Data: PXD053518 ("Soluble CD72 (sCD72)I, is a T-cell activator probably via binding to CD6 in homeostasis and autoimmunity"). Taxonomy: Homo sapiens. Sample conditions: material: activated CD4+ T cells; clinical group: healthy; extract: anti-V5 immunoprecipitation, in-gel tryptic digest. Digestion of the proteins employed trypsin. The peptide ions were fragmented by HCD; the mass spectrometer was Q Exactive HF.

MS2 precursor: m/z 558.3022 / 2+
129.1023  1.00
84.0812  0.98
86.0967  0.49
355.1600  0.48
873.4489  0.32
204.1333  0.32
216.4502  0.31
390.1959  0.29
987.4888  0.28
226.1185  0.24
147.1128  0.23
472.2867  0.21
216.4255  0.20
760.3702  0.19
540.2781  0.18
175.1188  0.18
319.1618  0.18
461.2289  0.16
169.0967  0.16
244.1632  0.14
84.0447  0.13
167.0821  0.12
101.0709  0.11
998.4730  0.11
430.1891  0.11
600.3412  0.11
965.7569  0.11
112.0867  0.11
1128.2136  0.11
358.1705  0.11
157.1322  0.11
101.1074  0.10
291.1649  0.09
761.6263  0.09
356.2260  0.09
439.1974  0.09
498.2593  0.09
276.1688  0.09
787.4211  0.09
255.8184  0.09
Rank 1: KNIC[Carbamidomethyl]QPVTR - 0.99
PTMs: carbamidomethylation on C4
Molecular formula: C46H82N16O14S
Precursor mass error: -1.7 ppm
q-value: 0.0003
Protein: Schlafen family member 5 (SLFN5, Q08AF3)
Location: 624-632
Precursor neutral mass: 1114.590 Da
What each peak is: imm(Q-NH3) at 84.0447, imm(K-NH3) at 84.0812, imm(L/I) at 86.0967, imm(Q) at 101.0709, a1 at 101.1074, imm(R-NH3) at 112.0867, y1 at 175.1188, b2-NH3 at 226.1185, y2 at 276.1688, b3 at 356.2260, y4 at 472.2867, y5 at 600.3412, y6 at 760.3702, y7 at 873.4489, y8 at 987.4888